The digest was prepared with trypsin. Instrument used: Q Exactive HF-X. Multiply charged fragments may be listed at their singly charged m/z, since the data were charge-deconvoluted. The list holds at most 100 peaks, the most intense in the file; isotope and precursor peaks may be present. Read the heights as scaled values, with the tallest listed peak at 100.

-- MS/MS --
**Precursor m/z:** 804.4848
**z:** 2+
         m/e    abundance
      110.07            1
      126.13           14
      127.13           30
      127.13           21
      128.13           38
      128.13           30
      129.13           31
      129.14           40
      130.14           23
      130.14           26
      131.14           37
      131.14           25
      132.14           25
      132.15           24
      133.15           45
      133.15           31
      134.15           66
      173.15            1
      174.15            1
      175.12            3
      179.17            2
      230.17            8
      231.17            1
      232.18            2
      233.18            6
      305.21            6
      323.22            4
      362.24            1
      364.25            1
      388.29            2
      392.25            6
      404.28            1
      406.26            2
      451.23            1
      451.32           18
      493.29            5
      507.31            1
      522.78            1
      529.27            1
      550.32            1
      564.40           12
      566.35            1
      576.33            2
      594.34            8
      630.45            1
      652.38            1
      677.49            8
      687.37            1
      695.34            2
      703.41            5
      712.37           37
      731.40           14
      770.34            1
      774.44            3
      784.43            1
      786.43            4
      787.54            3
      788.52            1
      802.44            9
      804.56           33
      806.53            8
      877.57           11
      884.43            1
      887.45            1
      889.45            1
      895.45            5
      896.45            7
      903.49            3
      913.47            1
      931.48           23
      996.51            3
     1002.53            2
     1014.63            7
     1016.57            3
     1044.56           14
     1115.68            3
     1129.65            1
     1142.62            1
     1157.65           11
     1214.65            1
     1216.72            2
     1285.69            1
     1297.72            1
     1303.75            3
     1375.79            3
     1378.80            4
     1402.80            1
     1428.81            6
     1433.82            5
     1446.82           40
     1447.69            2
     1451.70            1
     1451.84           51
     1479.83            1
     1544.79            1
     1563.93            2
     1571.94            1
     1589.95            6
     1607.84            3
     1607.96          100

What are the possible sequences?
[+304.2071]-STTHAEILK[+304.2071], probability 0.99

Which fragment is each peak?
1607.96	prec
134.15	reporter
133.15	reporter
129.14	reporter
128.13	reporter
131.14	reporter
133.15	reporter
129.13	reporter
128.13	reporter
127.13	reporter
130.14	reporter
132.14	reporter
131.14	reporter
132.15	reporter
130.14	reporter
931.48	b6
127.13	reporter
451.32	y1
731.40	b4
1044.56	b7
126.13	reporter
564.40	y2
1157.65	b8
877.57	y5
802.44	b5
594.34	b3
677.49	y3
806.53	y4
1014.63	y6
305.21	tag ion
392.25	b1
703.41	a4
493.29	b2
1016.57	a7
903.49	a6
774.44	a5
1115.68	y7
1216.72	y8
576.33	b3-H2O
110.07	Imm-H
522.78	b7^2
566.35	a3
1129.65	a8
788.52	y4-H2O
913.47	b6-H2O
364.25	a1
451.23	int. HAEI
784.43	b5-H2O

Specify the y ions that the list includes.
y1, y2, y3, y4, y5, y6, y7 and y8.